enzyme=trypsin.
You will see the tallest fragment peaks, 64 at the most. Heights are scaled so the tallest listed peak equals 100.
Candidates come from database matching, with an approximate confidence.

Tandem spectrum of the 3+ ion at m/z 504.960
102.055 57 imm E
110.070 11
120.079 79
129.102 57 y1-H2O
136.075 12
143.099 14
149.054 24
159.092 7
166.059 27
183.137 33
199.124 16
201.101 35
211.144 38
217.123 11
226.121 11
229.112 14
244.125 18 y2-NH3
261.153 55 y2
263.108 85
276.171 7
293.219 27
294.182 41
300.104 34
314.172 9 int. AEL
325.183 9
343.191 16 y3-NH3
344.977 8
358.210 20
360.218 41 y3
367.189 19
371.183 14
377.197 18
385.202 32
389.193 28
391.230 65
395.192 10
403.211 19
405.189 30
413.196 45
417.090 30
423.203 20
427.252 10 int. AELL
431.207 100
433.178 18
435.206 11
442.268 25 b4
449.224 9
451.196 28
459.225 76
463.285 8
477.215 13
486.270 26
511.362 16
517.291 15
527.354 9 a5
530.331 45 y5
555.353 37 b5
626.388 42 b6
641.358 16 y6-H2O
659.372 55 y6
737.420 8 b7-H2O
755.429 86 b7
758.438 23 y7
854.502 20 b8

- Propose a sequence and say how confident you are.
  KAELLAEVEAVVNK - confident

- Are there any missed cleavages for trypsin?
  Yes: after K1 (1 in all).

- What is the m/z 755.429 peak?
  m/z: 755.429 | Ion: b7 | Description: the first 7 residues (KAELLAE), charge 1+